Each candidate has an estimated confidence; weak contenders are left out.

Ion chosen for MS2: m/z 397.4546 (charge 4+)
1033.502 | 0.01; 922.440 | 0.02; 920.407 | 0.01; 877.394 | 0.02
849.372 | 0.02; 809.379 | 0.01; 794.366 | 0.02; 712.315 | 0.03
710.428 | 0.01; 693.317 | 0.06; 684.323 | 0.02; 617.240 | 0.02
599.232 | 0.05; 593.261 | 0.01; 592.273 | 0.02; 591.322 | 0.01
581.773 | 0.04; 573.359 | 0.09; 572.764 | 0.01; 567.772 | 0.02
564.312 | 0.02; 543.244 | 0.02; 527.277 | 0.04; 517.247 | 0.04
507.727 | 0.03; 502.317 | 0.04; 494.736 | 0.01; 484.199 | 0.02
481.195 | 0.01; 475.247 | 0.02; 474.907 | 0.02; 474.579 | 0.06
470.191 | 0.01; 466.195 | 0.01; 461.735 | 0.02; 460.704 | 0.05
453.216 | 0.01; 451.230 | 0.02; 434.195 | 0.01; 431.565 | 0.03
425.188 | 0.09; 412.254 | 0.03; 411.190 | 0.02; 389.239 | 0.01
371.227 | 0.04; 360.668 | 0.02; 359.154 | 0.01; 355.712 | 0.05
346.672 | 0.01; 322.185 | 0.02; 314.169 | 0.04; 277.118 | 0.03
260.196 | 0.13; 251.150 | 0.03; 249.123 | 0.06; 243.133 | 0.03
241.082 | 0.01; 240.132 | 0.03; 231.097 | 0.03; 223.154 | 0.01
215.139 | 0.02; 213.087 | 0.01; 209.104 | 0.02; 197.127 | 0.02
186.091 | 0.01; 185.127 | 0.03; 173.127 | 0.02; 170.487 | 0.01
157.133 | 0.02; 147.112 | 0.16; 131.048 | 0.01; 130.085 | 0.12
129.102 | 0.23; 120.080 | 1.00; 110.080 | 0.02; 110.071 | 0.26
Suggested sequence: FEEKDDLHALEIK (confidence 99%)
Modifications: none
Monoisotopic mass: 1585.7988 Da
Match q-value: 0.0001
Precursor neutral mass: 1585.789 Da
Residues the ladder does not order: F1-E2
Marked peaks:
110.071 → imm(H)
120.080 → imm(F)
129.102 → y1-H2O
130.085 → y1-NH3
147.112 → y1
157.133 → AL-CO internal
185.127 → AL internal
209.104 → HA internal
215.139 → LE-CO internal
223.154 → LH-CO internal
243.133 → LE internal
249.123 → a2
251.150 → LH internal
260.196 → y2
277.118 → b2
314.169 → ALE internal
322.185 → LHA internal
355.712 → y6++
359.154 → KDD internal
371.227 → y3-H2O
389.239 → y3
412.254 → y7++
451.230 → HALE internal
502.317 → y4
507.727 → b8++
527.277 → y9++
543.244 → b9++
573.359 → y5
591.322 → y10++
710.428 → y6
877.394 → b7

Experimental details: Digest: trypsin. Fragmentation by HCD; spectra measured on Orbitrap Exploris 480.